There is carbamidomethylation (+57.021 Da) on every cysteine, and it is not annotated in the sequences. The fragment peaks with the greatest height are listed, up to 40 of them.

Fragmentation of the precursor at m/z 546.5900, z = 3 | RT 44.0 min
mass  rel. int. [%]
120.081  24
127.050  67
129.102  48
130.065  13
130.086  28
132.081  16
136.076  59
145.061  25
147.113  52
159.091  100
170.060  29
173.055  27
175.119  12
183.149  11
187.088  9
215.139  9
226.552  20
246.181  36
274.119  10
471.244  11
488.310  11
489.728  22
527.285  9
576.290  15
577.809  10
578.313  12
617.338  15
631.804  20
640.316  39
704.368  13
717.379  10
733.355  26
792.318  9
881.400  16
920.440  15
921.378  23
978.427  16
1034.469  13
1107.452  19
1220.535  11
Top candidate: GDWQRYDNDEIVK
Confidence: 99%
Modifications: none
Molecular formula: C71H104N20O25
Calculated monoisotopic mass: 1636.7481 Da
Precursor error: +0.0 ppm
Intensity explained: 59%
Cleavages seen: 7 of 12
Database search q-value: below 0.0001
Species: Fervidobacterium pennivorans
Observed mass: 1636.748 Da
Termini: one end was not made by the enzyme
Order not shown by the fragments: G1-D2, R5-D7, N8-D9, E10-I11
Fragment annotation:
- 147.113: y1
- 246.181: y2
- 488.310: y4
- 717.379: y6
- 576.290: y9^2
- 640.316: y10^2
- 733.355: y11^2
- 173.055: b2
- 921.378: b7
- 129.102: y1-H2O
- 130.086: y1-NH3
- 489.728: y8-NH3^2
- 631.804: y10-NH3^2
- 145.061: a2
- 471.244: int. WQR
- 136.076: Y immonium
- 159.091: W immonium

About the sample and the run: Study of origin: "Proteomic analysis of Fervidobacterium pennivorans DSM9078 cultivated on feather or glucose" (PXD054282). Source organism: Fervidobacterium pennivorans DSM 9078. The study asks which enzymes the thermophilic anaerobe Fervidobacterium pennivorans DSM 9078 uses to degrade chicken feather keratin. Cells were grown with feather or glucose as the sole carbon source, and both the cellular proteome and the exoproteome were analysed by label-free shotgun proteomics. Recorded for this sample: strain: DSM 9078; genome: CP003260. Enzymatic digestion was performed using trypsin. Instrument: Orbitrap Exploris 480.